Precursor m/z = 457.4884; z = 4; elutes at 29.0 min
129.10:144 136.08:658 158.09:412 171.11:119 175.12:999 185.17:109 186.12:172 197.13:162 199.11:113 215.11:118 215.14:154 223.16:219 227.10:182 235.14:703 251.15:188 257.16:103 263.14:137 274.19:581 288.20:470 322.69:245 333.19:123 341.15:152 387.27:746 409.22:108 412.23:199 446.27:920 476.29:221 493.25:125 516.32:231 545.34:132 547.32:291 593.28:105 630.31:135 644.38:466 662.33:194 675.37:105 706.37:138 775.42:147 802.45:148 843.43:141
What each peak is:
| m/z | ion |
|---|---|
| 158.09 | y1-NH3 |
| 175.12 | y1 |
| 186.12 | a2 |
| 199.11 | int(PE-CO) |
| 223.16 | int(IH-CO) |
| 227.10 | int(PE) |
| 251.15 | int(IH) |
| 257.16 | y2-NH3 |
| 274.19 | y2 |
| 322.69 | y5++ |
| 341.15 | int(PEN) |
| 387.27 | y3 |
| 493.25 | int(HQNI) |
| 516.32 | y4 |
| 593.28 | b5 |
| 644.38 | y5 |
| 706.37 | b6 |
| 843.43 | b7 |
Putative IDs:
1) NVHQNIHPENQELVR - 0.99
Molecular formula: C77H123N27O25
Calculated monoisotopic mass: 1825.9183 Da
Cleavages seen: 8 of 14
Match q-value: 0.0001
Residues the ladder does not order: N1-N5, P8-N10

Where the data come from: Taxonomy: Homo sapiens. Recorded for this sample: strain: HEK293T; material: cells; genotype: SFB tag knock-in at endogenous RIF1 N-terminus; treatment: bait: SFB-RIF1; extract: chromatin fraction, tandem affinity purification. The proteins underwent trypsin digestion. Mass spectrometer Q Exactive HF, fragmentation HCD.